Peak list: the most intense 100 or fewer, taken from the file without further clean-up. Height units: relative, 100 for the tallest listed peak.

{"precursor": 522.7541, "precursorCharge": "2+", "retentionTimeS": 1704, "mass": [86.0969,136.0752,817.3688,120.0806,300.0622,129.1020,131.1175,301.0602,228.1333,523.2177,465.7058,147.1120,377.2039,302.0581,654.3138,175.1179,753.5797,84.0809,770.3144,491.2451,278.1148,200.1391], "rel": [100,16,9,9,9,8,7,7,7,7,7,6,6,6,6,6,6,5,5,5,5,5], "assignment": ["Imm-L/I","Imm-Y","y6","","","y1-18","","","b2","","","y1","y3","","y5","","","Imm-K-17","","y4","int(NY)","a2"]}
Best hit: INYYNTEK
Posterior probability: 99%
Molecular formula: C47H69N11O16; Monoisotopic mass: 1043.4924 Da; Explained intensity: 72%; Backbone bonds with an ion: 5 of 7; Protein: P-type Ca(2+) transporter (DPMN_011761, A0A9D4N6R8); Protein's organism: Dreissena polymorpha; Stretches of unproven order: I1-N2, T6-E7

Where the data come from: Sampled organism(s): Dreissena polymorpha. The digestion used trypsin. Spectra were acquired on Q Exactive HF.